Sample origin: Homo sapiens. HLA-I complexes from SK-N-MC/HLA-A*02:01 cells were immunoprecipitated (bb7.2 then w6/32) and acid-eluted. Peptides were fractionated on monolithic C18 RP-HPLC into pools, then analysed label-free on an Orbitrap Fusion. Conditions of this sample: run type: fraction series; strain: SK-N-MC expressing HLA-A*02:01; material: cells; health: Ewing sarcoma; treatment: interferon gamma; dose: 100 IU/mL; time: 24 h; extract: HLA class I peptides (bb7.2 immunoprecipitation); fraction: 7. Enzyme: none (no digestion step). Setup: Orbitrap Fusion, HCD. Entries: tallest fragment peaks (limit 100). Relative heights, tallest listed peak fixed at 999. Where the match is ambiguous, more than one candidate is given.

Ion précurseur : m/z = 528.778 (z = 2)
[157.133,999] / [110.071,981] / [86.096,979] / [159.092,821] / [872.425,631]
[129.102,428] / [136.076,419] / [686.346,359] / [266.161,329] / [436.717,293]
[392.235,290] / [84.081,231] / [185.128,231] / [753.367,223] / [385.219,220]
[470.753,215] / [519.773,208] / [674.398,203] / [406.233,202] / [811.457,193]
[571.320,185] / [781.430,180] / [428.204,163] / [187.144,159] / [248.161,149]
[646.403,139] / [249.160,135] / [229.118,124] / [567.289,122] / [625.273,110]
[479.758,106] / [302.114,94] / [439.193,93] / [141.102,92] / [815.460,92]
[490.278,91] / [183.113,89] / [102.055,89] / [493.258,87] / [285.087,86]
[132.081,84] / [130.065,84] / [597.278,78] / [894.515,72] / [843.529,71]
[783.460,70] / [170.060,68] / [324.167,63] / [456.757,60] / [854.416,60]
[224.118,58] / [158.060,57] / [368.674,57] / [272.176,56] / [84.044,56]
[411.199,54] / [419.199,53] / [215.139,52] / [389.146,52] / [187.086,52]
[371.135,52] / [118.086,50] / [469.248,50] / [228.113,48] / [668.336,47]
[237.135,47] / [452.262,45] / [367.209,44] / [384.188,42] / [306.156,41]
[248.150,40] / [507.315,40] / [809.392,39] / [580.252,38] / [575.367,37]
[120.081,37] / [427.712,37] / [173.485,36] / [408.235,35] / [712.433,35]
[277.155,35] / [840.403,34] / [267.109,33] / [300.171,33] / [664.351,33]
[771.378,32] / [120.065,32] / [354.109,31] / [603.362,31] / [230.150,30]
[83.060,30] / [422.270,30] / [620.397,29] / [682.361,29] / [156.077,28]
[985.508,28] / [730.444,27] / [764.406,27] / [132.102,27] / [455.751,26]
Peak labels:
  84.081 K-NH3 immonium
  86.096 L/I immonium
  102.055 y_1-H2O
  110.071 H immonium
  120.065 y_1
  157.133 a_2
  159.092 W immonium
  185.128 b_2
  230.150 y_2-H2O
  237.135 internal-VH
  248.161 y_2
  266.161 internal-HK
  272.176 internal-LW-CO
  277.155 y_5-H2O++
  300.171 internal-LW
  302.114 internal-WD
  306.156 internal-SVH-H2O
  324.167 internal-SVH
  367.209 y_3-H2O
  371.135 internal-WDS-H2O
  385.219 y_3
  389.146 internal-WDS
  427.712 y_7-H2O++
  428.204 y_7-NH3++
  436.717 y_7++
  439.193 internal-DSVH
  452.262 internal-SVHK
  469.248 b_8++
  493.258 y_8++
  519.773 precursor-H2O++
  571.320 y_5
  668.336 y_6-H2O
  686.346 y_6
  809.392 b_7
  854.416 y_7-H2O
  872.425 y_7
  985.508 y_8
Best match: ALWDSVHKT [confident, 99%]
Chemical formula: C48H73N13O14; Theoretical neutral mass: 1055.5400 Da; Share of listed intensity explained: 59%; Backbone bonds with an ion: 7 of 8; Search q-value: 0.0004; Source protein: Centromere protein L (CENPL, Q8N0S6); Protein's organism: Homo sapiens; Order not fixed by the main ion series: S5-V6
Probable co-eluting peptide: YLGRLAHEV (2+), giving y_1 118.086, y_3 384.188, b_4 490.278, b_5 603.362, b_6 674.398, y_7 781.430, b_7 811.457, y_8 894.515